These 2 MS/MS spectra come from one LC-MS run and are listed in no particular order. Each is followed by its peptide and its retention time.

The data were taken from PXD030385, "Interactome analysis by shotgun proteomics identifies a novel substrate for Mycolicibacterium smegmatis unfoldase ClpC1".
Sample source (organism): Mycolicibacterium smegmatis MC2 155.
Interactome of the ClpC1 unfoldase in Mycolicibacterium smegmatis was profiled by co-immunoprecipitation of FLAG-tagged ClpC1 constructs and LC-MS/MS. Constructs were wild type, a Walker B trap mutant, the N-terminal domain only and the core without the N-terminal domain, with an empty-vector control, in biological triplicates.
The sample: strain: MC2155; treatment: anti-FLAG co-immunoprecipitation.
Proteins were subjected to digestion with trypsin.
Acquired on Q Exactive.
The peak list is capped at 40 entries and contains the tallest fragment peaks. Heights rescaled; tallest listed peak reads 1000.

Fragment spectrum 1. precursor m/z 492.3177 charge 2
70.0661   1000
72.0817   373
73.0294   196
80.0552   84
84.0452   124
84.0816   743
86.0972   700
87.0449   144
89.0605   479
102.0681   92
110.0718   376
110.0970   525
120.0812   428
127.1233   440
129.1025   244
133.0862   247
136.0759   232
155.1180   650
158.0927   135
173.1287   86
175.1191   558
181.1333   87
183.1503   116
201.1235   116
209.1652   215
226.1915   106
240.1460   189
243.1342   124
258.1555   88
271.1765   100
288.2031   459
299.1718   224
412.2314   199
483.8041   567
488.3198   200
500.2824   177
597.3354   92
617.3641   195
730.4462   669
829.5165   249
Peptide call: [+26.0157]-KVLELSLR, probability 90%
Marked peaks: y1 (175.1191) | y2 (288.2031) | y4 (488.3198) | y5 (617.3641) | y6 (730.4462) | y7 (829.5165) | b1 (155.1180) | y1-NH3 (158.0927) | y2-NH3 (271.1765) | b4-NH3++ (240.1460) | a1 (127.1233) | a2 (226.1915) | precursor-NH3++ (483.8041) | LS-CO internal (173.1287) | LS internal (201.1235) | LE internal (243.1342) | immonium V (72.0817) | immonium E-H2O (84.0452) | immonium K-NH3 (84.0816) | immonium L/I (86.0972)
Recorded at 87.2 min

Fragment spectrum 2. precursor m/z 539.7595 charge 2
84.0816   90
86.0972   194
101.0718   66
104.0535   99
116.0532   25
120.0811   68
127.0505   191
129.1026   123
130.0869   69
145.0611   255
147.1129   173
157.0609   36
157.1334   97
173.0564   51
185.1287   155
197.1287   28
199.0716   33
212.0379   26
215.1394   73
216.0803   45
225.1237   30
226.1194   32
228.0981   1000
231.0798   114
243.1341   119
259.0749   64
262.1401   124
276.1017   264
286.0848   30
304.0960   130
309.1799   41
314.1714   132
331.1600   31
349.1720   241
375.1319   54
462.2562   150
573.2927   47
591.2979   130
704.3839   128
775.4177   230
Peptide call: [+57.0215]-DMALELSDK, probability 90%
Marked peaks: y1 (147.1129) | y2 (262.1401) | y3 (349.1720) | y4 (462.2562) | y5 (591.2979) | y6 (704.3839) | y7 (775.4177) | b1 (173.0564) | b2 (304.0960) | b3 (375.1319) | y1-H2O (129.1026) | y1-NH3 (130.0869) | y3-H2O (331.1600) | y5-H2O (573.2927) | b2-H2O (286.0848) | a1 (145.0611) | a2 (276.1017) | AL-CO internal (157.1334) | AL internal (185.1287) | LE-CO internal (215.1394) | LE-H2O internal (225.1237) | LE internal (243.1341) | ALE internal (314.1714) | immonium K-NH3 (84.0816) | immonium L/I (86.0972) | immonium M (104.0535)
Recorded at 51.4 min